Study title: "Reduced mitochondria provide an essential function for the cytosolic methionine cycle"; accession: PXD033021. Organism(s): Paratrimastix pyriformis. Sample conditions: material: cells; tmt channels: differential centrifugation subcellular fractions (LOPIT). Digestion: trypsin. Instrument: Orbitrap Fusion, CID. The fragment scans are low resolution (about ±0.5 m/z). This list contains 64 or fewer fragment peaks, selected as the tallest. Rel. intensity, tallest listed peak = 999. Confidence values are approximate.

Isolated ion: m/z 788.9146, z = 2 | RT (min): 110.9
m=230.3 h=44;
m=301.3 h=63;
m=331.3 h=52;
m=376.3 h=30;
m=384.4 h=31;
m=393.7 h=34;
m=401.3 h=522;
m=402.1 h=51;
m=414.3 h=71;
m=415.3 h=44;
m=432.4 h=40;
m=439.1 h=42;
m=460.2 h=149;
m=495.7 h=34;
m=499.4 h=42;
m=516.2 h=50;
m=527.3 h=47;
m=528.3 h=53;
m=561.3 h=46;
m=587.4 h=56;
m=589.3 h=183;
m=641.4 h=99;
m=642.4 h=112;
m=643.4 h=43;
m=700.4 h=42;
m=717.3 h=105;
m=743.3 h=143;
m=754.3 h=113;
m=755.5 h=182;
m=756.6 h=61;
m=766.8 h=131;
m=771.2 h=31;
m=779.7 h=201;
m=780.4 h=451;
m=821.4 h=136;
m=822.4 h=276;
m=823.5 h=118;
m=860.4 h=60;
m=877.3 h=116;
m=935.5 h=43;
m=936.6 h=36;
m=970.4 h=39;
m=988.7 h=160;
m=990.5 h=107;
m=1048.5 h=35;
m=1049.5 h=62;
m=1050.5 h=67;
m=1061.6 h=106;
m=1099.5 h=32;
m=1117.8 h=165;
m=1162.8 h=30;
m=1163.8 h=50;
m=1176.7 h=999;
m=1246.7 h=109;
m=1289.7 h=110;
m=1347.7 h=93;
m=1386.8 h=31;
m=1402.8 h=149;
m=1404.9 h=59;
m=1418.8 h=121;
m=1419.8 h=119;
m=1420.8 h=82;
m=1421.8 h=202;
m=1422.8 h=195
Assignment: [TMT6plex]-TEEQC[Carbamidomethyl]LADLLR
Posterior probability: 99%
Formula: C63[13C]4H114N17[15N]O23S | Calculated mass: 1575.8129 Da | Explained intensity: 51% | Backbone bonds with an ion: 10 of 10 | Protein: BRCT domain-containing protein (PAPYR_918, A0ABQ8UT53) | Residues: 148-158 | Taxon: Paratrimastix pyriformis | Residues the ladder does not order: none
Annotated peaks:
m=230.3 h=44 [?];
m=301.3 h=63 [?];
m=331.3 h=52 [b1];
m=376.3 h=30 [?];
m=384.4 h=31 [y3-NH3];
m=393.7 h=34 [?];
m=401.3 h=522 [y3];
m=402.1 h=51 [?];
m=414.3 h=71 [?];
m=415.3 h=44 [?];
m=432.4 h=40 [a2];
m=439.1 h=42 [?];
m=460.2 h=149 [b2];
m=495.7 h=34 [?];
m=499.4 h=42 [y4-NH3];
m=516.2 h=50 [?];
m=527.3 h=47 [?];
m=528.3 h=53 [?];
m=561.3 h=46 [a3];
m=587.4 h=56 [y5];
m=589.3 h=183 [b3];
m=641.4 h=99 [?];
m=642.4 h=112 [?];
m=643.4 h=43 [?];
m=700.4 h=42 [?];
m=717.3 h=105 [b4];
m=743.3 h=143 [?];
m=754.3 h=113 [?];
m=755.5 h=182 [?];
m=756.6 h=61 [?];
m=766.8 h=131 [?];
m=771.2 h=31 [?];
m=779.7 h=201 [?];
m=780.4 h=451 [precursor-H2O++];
m=821.4 h=136 [?];
m=822.4 h=276 [?];
m=823.5 h=118 [?];
m=860.4 h=60 [?];
m=877.3 h=116 [b5];
m=935.5 h=43 [?];
m=936.6 h=36 [?];
m=970.4 h=39 [?];
m=988.7 h=160 [y8];
m=990.5 h=107 [b6];
m=1048.5 h=35 [?];
m=1049.5 h=62 [?];
m=1050.5 h=67 [?];
m=1061.6 h=106 [b7];
m=1099.5 h=32 [y9-H2O];
m=1117.8 h=165 [y9];
m=1162.8 h=30 [?];
m=1163.8 h=50 [?];
m=1176.7 h=999 [b8];
m=1246.7 h=109 [y10];
m=1289.7 h=110 [b9];
m=1347.7 h=93 [?];
m=1386.8 h=31 [?];
m=1402.8 h=149 [b10];
m=1404.9 h=59 [?];
m=1418.8 h=121 [?];
m=1419.8 h=119 [?];
m=1420.8 h=82 [?];
m=1421.8 h=202 [?];
m=1422.8 h=195 [?]